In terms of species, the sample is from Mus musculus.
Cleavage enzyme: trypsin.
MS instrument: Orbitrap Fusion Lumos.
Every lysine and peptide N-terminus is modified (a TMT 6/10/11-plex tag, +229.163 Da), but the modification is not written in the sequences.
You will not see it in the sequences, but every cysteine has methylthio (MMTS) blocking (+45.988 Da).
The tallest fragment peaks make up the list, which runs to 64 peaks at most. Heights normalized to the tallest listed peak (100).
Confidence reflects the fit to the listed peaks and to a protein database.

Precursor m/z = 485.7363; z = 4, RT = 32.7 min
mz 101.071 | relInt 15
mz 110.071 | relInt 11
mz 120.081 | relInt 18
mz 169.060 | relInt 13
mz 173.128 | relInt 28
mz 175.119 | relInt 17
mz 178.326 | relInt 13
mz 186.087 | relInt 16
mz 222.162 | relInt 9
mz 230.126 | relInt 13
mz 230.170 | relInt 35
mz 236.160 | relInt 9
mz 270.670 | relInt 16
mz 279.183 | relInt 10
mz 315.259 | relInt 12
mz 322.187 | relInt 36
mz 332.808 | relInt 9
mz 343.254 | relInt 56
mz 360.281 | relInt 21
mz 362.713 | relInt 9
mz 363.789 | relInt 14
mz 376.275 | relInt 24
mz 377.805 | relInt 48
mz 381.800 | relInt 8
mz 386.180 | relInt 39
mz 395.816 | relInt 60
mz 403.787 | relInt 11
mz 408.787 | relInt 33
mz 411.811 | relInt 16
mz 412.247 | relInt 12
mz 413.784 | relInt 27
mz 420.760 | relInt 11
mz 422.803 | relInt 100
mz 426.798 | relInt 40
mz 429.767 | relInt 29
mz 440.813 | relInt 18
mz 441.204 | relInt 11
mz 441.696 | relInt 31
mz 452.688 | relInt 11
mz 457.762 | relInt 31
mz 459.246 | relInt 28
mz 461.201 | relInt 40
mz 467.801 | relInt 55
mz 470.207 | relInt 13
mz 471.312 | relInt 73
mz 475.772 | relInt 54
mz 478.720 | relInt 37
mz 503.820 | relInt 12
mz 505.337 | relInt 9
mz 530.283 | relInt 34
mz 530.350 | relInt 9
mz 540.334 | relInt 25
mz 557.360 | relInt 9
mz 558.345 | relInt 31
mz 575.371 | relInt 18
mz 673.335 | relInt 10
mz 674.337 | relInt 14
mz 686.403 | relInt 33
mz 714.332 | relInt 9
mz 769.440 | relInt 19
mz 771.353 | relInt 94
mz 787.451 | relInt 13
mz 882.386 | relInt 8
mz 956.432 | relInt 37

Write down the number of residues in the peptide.
Residue count: 15.

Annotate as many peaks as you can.
| m/z | ion |
|---|---|
| 175.12 | y1 +R |
| 322.19 | y2 +F |
| 459.25 | y3 +H |
| 230.13 | y3²⁺ |
| 530.28 | y4 +A |
| 343.25 | b1 +I |
| 471.31 | b2 +Q |
| 558.35 | b3 +S |
| 686.40 | b4 +Q |
| 787.45 | b5 +T |
| 714.33 | y6-H3PO4 |
| 771.35 | y7-H3PO4 |
| 386.18 | y7-H3PO4²⁺ |
| 956.43 | y9-H3PO4 |
| 478.72 | y9-H3PO4²⁺ |
| 540.33 | b3-H2O |
| 769.44 | b5-H2O |
| 315.26 | a1 |
| 530.35 | a3 |
| 101.07 | immonium Q |
| 110.07 | immonium H |
| 120.08 | immonium F |
| 230.17 | cleaved tag |

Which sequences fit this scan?
IQSQTVGQGS(+79.97)DAHFR [99%]